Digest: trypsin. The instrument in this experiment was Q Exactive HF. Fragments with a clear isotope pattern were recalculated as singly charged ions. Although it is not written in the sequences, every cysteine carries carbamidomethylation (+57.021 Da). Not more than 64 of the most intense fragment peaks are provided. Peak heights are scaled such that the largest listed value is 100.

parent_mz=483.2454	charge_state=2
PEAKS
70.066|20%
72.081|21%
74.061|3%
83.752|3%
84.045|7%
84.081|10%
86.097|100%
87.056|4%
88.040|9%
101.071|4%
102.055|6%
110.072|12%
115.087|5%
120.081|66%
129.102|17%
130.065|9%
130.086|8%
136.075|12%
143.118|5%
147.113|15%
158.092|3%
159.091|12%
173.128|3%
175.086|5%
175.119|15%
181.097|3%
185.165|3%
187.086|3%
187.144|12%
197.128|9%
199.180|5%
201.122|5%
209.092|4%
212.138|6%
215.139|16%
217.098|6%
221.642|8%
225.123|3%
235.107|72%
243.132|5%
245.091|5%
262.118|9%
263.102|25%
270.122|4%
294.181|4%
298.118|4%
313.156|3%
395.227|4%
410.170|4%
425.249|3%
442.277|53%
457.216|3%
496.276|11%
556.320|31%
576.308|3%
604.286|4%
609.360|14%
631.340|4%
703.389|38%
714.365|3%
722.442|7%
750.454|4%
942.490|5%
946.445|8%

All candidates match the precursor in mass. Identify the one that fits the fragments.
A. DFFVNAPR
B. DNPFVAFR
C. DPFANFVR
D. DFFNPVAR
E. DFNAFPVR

Pick D, DFFNPVAR.

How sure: 98%
Peak labels: [(175.119, "y1"), (442.277, "y4"), (221.642, "y4++"), (556.320, "y5"), (703.389, "y6"), (263.102, "b2"), (410.170, "b3"), (158.092, "y1-NH3"), (425.249, "y4-NH3"), (245.091, "b2-H2O"), (88.040, "a1"), (235.107, "a2"), (197.128, "internal-PV"), (262.118, "internal-FN"), (70.066, "imm P"), (72.081, "imm V"), (87.056, "imm N"), (120.081, "imm F")]